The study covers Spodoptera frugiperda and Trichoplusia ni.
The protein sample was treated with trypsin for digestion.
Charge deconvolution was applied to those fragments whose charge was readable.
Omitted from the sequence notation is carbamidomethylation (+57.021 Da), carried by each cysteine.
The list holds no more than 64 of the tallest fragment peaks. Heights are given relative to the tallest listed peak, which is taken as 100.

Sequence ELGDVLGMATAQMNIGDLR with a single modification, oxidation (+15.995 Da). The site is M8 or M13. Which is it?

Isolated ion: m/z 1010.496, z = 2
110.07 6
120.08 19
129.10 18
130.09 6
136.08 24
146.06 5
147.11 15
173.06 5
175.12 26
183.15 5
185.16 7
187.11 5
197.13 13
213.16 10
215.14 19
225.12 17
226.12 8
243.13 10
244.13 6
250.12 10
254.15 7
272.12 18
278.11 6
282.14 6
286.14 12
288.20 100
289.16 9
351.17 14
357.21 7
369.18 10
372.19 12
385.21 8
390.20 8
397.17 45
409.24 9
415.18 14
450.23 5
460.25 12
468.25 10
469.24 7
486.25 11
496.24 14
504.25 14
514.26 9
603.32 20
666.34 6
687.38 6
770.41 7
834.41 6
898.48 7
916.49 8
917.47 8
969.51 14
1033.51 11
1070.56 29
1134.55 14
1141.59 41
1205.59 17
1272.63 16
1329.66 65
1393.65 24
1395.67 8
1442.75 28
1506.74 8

It is on M13, making the peptide ELGDVLGMATAQM[Oxidation]NIGDLR. y9 at 1033.51, y10 at 1134.55 and y11 at 1205.59 can be explained by M13 but not by M8.

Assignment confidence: 0.99
Fragment ions: 288.20 = y2, 1329.66 = y13-CH4SO, 397.17 = b4-H2O, 1141.59 = y11-CH4SO, 1070.56 = y10-CH4SO, 1442.75 = y14-CH4SO, 175.12 = y1, 1393.65 = y13, 215.14 = a2, 272.12 = internal-GDV, 1205.59 = y11, 225.12 = b2-H2O, 1272.63 = y12-CH4SO, 969.51 = y9-CH4SO, 415.18 = b4, 496.24 = b5-H2O, 1134.55 = y10, 460.25 = y4, 286.14 = internal-LGD, 486.25 = a5, 1033.51 = y9, 243.13 = b2, 514.26 = b5, 226.12 = internal-ATA-H2O, 1506.74 = y14, 385.21 = internal-LGDV, 898.48 = y8-CH4SO, 282.14 = b3-H2O, 244.13 = internal-ATA, 834.41 = y7, 687.38 = y6, 666.34 = b7-H2O